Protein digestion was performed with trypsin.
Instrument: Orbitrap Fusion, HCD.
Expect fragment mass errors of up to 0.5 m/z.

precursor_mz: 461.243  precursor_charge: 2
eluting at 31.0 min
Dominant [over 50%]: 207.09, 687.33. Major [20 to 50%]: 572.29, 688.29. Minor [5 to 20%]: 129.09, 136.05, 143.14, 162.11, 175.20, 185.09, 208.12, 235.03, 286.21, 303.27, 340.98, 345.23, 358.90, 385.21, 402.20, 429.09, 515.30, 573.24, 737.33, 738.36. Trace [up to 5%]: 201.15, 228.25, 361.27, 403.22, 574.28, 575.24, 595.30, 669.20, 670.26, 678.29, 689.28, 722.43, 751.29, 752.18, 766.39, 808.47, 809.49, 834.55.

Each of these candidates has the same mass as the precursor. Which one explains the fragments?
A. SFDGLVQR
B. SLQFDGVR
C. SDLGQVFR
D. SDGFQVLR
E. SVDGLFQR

Choose A, SFDGLVQR.

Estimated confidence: 0.99
Peaks accounted for: 207.09 (a(2)), 687.33 (y(6)), 572.29 (y(5)), 688.29 (y(6)+i), 175.20 (y(1)), 573.24 (y(5)+i), 402.20 (y(3)), 235.03 (b(2)), 303.27 (y(2)), 385.21 (y(3)-NH3), 515.30 (y(4)), 670.26 (y(6)-NH3), 403.22 (y(3)+i)